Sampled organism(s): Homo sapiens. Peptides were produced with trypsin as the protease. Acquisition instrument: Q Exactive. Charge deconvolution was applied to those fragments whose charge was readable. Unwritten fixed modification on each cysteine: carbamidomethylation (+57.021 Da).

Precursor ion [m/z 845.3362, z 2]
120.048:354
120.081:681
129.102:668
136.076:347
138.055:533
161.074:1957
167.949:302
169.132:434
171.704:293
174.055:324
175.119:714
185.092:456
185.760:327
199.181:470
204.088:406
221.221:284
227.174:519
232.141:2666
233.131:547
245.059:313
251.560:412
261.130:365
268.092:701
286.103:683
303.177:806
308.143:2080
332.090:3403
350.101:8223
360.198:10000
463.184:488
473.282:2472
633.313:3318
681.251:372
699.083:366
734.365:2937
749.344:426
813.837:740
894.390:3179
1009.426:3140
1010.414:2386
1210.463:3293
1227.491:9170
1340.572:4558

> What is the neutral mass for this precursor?
Evaluating 2 × (m/z − 1.00728) gives 1688.658 Da.

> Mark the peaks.
y1 at 175.119 | y2 at 232.141 | y3 at 303.177 | y4 at 360.198 | y5 at 473.282 | y6 at 633.313 | y7 at 734.365 | y8 at 894.390 | y9 at 1009.426 | y10 at 1227.491 | y11 at 1340.572 | b3 at 350.101 | b4 at 463.184 | b5 at 681.251 | y10-NH3 at 1210.463 | b3-CH4SO at 286.103 | b3-H2O at 332.090

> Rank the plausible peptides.
DSM(+15.99)IW(+31.99)DCTCIGAGR
Confidence: strong

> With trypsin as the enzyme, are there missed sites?
None present.